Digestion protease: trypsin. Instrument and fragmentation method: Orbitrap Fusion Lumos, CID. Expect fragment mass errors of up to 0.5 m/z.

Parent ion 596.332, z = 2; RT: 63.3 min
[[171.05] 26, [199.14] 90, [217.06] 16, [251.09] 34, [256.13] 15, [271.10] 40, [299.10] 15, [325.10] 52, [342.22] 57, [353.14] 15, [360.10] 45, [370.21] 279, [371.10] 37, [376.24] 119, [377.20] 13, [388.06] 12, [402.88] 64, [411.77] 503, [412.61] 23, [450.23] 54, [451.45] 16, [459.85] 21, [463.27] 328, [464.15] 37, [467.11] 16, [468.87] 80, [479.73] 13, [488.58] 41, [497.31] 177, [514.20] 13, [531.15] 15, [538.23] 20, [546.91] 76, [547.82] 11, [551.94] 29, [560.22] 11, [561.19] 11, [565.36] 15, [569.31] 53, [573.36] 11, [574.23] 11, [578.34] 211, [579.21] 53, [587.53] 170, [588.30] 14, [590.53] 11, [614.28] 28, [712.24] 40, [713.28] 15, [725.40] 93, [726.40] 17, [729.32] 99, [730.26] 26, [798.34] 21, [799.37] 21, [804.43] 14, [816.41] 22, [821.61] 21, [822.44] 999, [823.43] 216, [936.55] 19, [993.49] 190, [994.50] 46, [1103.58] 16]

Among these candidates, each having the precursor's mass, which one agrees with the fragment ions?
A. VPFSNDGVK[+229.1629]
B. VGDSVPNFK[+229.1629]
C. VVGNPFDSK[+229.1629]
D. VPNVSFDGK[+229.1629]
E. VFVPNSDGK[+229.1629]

Choice C, VVGNPFDSK[+229.1629]. b and y ions matched in the spectrum: 3 for A, 3 for B, 18 for C, 4 for D and 3 for E.

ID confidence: confident
Annotated peaks: 171.05 a2, 199.14 b2, 342.22 a4, 370.21 b4, 371.10 b4 13C, 376.24 y1, 377.20 y1 13C, 411.77 y5++, 450.23 b5-NH3, 459.85 y6-H2O++, 463.27 y2, 464.15 y2 13C, 468.87 y6++, 497.31 y7++, 546.91 y8++, 578.34 y3, 579.21 y3 13C, 587.53 precursor-H2O++, 614.28 b6, 712.24 b7-NH3, 713.28 b7-NH3 13C, 725.40 y4, 726.40 y4 13C, 729.32 b7, 730.26 b7 13C, 798.34 b8-H2O, 816.41 b8, 822.44 y5, 823.43 y5 13C, 993.49 y7, 994.50 y7 13C